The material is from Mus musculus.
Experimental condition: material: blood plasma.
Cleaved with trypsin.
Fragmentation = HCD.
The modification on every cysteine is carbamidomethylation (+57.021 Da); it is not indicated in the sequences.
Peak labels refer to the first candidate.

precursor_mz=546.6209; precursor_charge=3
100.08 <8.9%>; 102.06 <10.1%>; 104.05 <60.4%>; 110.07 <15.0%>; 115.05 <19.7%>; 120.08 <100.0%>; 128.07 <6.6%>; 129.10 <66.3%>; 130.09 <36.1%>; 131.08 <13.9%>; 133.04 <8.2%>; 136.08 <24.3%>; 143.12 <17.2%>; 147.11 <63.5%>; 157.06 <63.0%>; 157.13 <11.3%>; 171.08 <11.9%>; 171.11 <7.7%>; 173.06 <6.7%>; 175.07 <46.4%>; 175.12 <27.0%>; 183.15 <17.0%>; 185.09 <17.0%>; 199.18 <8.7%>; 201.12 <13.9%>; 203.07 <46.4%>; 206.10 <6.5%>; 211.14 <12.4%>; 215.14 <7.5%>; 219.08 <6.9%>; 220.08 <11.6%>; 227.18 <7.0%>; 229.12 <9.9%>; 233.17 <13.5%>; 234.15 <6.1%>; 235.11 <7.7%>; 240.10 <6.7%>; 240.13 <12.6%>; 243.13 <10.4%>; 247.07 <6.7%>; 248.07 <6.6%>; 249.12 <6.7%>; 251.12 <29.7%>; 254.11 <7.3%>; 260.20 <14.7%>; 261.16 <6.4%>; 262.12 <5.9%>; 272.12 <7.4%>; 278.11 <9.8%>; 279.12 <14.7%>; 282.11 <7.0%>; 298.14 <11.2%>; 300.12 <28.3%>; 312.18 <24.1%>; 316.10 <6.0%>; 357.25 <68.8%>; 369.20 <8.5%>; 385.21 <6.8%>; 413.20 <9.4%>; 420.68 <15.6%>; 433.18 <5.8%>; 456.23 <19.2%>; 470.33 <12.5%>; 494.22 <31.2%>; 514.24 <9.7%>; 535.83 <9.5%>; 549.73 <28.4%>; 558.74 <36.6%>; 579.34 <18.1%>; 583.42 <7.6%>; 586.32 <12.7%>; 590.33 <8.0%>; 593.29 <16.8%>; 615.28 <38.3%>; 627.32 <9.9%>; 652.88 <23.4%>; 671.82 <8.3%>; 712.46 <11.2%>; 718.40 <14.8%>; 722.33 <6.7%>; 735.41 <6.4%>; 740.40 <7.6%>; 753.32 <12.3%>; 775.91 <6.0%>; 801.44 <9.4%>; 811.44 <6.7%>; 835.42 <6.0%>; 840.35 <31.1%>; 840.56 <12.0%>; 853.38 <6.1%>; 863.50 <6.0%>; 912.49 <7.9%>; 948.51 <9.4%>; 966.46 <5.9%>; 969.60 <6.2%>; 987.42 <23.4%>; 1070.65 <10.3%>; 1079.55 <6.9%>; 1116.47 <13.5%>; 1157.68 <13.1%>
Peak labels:
- imm F, 120.08
- y(3), 357.25
- y(1)-H2O, 129.10
- y(1), 147.11
- imm M, 104.05
- a(2), 175.07
- b(2), 203.07
- y(1)-NH3, 130.09
- y(11) 2+, 652.88
- y(10) 2+, 579.34
- y(12) 2+, 718.40
- y(2), 260.20
- y(10), 1157.68
- y(4), 470.33
- y(7), 840.56
- y(6), 712.46
- y(9), 1070.65
- imm E, 102.06
- y(9) 2+, 535.83
- y(5), 583.42
- y(8), 969.60
- b(3)-H2O, 316.10
- y(13) 2+, 775.91
Best hit: SDMFSTEKEILPLK [almost certain, 99%]
Mods: none
Error: +1.6 ppm
Matched intensity: 39%
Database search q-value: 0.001
Observed mass: 1636.841 Da